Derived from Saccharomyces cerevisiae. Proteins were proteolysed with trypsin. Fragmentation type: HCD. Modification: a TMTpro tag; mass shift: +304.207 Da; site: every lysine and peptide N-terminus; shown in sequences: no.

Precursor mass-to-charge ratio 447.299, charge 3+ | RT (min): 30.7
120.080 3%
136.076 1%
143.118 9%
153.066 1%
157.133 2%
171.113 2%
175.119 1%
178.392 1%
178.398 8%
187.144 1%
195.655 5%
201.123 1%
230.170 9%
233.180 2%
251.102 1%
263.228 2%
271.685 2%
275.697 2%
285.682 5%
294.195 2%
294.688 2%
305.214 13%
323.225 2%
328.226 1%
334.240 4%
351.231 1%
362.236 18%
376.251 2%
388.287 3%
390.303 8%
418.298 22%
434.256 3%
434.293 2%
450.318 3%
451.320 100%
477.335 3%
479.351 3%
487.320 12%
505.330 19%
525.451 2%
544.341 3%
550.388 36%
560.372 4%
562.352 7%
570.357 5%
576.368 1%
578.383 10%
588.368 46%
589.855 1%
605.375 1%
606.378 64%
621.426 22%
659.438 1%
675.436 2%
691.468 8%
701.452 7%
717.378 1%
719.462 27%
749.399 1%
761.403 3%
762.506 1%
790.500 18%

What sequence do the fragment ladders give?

For the precursor at m/z 447.299 in charge state 3+, the neutral mass is 1338.875 Da.

From a start of water plus a proton (19.018), the y ions read from the C-terminal end:
y1 451.320: +432.302 = K(+304.21)
y2 550.388: +99.068 = V
y3 621.426: +71.038 = A
Spacing between the final y ion and MH+: 718.46 = an unresolved gap

b series, read from the N-terminus, beginning at a proton (1.007):
b1 418.298: +417.291 = L/I with the terminal +304.21
b2 505.330: +87.032 = S
b3 606.378: +101.048 = T
b4 719.462: +113.084 = L/I
b5 790.500: +71.038 = A
Taking water and the last b ion from MH+ leaves 531.37 = a gap that may be K(+304.21) + V (this step gives no order)

This spectrum was matched to ISTLAVK, which has a computed mass of 1338.873 Da. Telling L from I takes more than these masses.

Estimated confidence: 95%
Explained peaks: 143.12 [int. AV-CO], 171.11 [int. AV], 275.70 [y2^2], 305.21 [intact tag], 390.30 [a1], 418.30 [b1], 434.29 [y1-NH3], 451.32 [y1], 477.34 [a2], 487.32 [b2-H2O], 505.33 [b2], 550.39 [y2], 578.38 [a3], 588.37 [b3-H2O], 606.38 [b3], 621.43 [y3], 691.47 [a4], 701.45 [b4-H2O], 719.46 [b4], 762.51 [a5], 790.50 [b5]